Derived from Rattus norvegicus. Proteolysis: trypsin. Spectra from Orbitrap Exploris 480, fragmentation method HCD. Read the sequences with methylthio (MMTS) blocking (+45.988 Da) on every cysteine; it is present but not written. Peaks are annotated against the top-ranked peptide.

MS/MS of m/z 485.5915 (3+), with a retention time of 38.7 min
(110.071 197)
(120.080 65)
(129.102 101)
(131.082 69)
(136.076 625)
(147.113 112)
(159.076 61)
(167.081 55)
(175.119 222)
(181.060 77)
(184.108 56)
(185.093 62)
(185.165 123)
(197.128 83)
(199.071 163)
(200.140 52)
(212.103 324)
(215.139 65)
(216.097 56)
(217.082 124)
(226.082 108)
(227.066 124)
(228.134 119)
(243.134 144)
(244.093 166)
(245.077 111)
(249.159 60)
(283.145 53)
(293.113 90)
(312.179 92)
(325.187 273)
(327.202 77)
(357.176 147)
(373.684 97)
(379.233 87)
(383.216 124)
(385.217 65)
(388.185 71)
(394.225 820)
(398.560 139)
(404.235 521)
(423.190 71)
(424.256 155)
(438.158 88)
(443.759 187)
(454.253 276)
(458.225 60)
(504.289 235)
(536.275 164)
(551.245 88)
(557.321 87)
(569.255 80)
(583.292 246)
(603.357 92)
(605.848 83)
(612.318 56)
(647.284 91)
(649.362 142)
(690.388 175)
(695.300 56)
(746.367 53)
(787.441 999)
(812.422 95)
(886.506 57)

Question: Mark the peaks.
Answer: 175.119 [y1], 217.082 [a2], 227.066 [b2-H2O], 245.077 [b2], 325.187 [int. PNL], 327.202 [int. NLV], 385.217 [y7-H2O^2+], 388.185 [int. SVSN], 394.225 [y7^2+], 404.235 [y11^3+], 424.256 [int. PNLV], 438.158 [b4-H2O], 443.759 [y8^2+], 504.289 [y4], 551.245 [b5-H2O], 557.321 [y10^2+], 569.255 [b5], 603.357 [y5], 605.848 [y11^2+], 690.388 [y6], 787.441 [y7], 886.506 [y8]

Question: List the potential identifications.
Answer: {"EDPNLVPSVSNKR": "secure, 99%"}